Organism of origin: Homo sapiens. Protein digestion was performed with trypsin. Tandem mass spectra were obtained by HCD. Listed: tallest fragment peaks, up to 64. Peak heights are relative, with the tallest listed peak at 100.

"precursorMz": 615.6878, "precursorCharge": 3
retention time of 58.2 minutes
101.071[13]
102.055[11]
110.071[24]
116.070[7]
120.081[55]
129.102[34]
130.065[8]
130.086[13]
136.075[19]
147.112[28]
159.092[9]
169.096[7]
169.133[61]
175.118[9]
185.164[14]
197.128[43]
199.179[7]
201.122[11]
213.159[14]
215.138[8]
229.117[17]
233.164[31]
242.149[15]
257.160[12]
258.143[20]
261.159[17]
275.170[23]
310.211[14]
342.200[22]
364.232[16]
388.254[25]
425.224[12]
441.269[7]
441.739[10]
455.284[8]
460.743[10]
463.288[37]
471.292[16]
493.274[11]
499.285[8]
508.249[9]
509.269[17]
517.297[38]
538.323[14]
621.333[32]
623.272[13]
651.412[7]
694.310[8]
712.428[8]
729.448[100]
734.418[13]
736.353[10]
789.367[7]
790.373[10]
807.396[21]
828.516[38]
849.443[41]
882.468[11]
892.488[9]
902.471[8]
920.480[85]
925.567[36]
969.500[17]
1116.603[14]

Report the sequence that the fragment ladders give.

The 3+ precursor ion, m/z 615.6878, has neutral mass 1844.042 Da.

The y ions, taken from the C-terminus, build up from water plus a proton (19.018):
y1 147.112: +128.094 = K
y2 275.170: +128.058 = Q
y3 388.254: +113.084 = L/I
y4 517.297: +129.043 = E
y6 729.448: +212.151 = tentatively L/I + V, order unknown
y7 828.516: +99.068 = V
y8 925.567: +97.051 = P
Mass difference, last y ion to MH+: 919.48 = a gap of unknown composition

The b ladder begins at 1.007 (a proton) and is read from the N-terminus:
b(n) 364.232: +363.225 = a gap of unknown composition
b(n) 493.274: +129.042 = E
b(n) 621.333: +128.059 = Q
b(n) 734.418: +113.085 = L/I
b(n) 849.443: +115.025 = D
b(n) 920.480: +71.037 = A
b(n) 1116.603: +196.123 = tentatively P + V, order unknown

Partial sequence: (363.225 Da)EQLDAPV(212.151 Da)ELQK. Leu and Ile weigh the same, so both are written L.

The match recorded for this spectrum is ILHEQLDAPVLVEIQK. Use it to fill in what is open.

363.225 Da is ILH, whose residues add up to 363.227.
212.151 Da is LV, whose residues add up to 212.152.
Peptide mass: 1844.041 Da (calculated).

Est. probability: 99%
Fragment matches:
101.071 immonium Q
102.055 immonium E
110.071 immonium H
129.102 y(1)-H2O
130.086 y(1)-NH3
147.112 y(1)
169.096 internal AP
169.133 internal PV-CO
185.164 internal VL-CO
197.128 internal PV
199.179 a(2)
201.122 internal LD-CO
213.159 internal VL
229.117 internal LD
242.149 internal QL
257.160 y(2)-H2O
258.143 y(2)-NH3
275.170 y(2)
310.211 internal PVL
342.200 internal LVE
364.232 b(3)
388.254 y(3)
425.224 b(7) 2+
441.269 internal VLVE
455.284 internal LVEI
460.743 b(8) 2+
463.288 y(8) 2+
493.274 b(4)
499.285 y(4)-H2O
508.249 internal LHEQ
509.269 b(9) 2+
517.297 y(4)
538.323 internal PVLVE
621.333 b(5)
712.428 y(6)-NH3
729.448 y(6)
734.418 b(6)
828.516 y(7)
849.443 b(7)
892.488 a(8)
902.471 b(8)-H2O
920.480 b(8)
925.567 y(8)
1116.603 b(10)